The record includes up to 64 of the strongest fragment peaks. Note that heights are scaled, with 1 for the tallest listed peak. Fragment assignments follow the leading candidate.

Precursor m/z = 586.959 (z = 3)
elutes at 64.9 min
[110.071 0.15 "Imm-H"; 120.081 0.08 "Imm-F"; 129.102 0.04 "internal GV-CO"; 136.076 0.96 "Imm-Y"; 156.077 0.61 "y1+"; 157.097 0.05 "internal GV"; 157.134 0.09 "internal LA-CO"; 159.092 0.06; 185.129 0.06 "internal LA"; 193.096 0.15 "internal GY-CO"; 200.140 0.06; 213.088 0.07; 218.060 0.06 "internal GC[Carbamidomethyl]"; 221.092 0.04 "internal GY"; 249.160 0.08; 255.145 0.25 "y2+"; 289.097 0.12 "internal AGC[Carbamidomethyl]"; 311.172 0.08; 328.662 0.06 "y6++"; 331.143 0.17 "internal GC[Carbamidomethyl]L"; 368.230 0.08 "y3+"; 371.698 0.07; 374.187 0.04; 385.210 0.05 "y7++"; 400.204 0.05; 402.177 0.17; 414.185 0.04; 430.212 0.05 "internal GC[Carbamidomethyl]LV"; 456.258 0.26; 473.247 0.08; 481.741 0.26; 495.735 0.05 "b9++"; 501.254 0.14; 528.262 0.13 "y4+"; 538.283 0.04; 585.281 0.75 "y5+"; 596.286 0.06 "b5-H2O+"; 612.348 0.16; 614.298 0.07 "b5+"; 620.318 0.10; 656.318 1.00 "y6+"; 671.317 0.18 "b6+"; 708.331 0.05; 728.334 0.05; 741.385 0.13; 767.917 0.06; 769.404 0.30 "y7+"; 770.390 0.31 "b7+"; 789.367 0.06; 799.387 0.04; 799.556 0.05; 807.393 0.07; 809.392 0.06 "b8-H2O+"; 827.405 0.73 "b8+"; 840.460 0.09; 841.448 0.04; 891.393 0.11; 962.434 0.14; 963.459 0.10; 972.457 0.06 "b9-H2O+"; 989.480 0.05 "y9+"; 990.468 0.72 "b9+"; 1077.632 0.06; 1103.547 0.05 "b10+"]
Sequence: FEHSLGVGYLAGC[Carbamidomethyl]LVH (prob. 99%)
Elemental formula: C80H119N21O22S
Calculated monoisotopic mass: 1757.8559 Da
Matched intensity: 73%
Species: Homo sapiens
Precursor neutral mass: 1757.855 Da
Order not fixed by the main ion series: F1-L5

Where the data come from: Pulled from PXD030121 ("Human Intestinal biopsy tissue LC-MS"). This one is from Homo sapiens. The sample: material: colon biopsy tissue; clinical group: severe ulcerative colitis; treatment: none (no infliximab history). Protease used: trypsin. Spectra were acquired by HCD fragmentation; the instrument was Orbitrap Exploris 480.